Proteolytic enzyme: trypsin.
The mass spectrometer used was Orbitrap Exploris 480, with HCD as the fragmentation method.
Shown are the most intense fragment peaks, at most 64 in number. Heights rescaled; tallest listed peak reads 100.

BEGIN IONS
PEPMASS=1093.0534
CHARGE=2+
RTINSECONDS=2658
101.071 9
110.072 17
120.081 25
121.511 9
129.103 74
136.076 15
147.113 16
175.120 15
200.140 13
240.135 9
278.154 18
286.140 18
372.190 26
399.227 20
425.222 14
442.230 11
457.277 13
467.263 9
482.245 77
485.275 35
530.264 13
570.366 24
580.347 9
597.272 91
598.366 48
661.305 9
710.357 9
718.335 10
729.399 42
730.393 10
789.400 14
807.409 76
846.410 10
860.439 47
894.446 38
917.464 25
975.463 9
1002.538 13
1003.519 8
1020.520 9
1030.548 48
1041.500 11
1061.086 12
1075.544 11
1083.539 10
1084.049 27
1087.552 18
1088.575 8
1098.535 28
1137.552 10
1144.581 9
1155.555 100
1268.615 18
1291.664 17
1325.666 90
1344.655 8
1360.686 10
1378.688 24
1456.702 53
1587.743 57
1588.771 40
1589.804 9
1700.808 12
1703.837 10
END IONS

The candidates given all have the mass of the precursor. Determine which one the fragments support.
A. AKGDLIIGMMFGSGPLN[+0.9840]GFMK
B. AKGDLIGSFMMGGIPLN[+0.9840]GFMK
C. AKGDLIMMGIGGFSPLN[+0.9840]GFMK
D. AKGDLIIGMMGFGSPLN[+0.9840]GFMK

C
Series b and y, matched ions: 17 for A, 16 for B, 24 for C and 21 for D.

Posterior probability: 99%
What each peak is:
120.081 → immonium F
129.103 → y1-H2O
147.113 → y1
200.140 → b2
240.135 → b3-NH3
278.154 → y2
286.140 → int(GDL)
372.190 → b4
399.227 → int(GDLI)
425.222 → y3
457.277 → a5
467.263 → b5-H2O
482.245 → y4
485.275 → b5
530.264 → int(PLN[+0.9840]GF)
580.347 → b6-H2O
597.272 → y5
661.305 → int(PLN[+0.9840]GFM)
710.357 → y6
729.399 → b7
807.409 → y7
860.439 → b8
894.446 → y8
917.464 → b9
1030.548 → b10
1041.500 → y9
1084.049 → parent-H2O++
1098.535 → y10
1137.552 → y11-H2O
1144.581 → b12
1155.555 → y11
1291.664 → b13
1325.666 → y13
1360.686 → b14-H2O
1378.688 → b14
1456.702 → y14
1587.743 → y15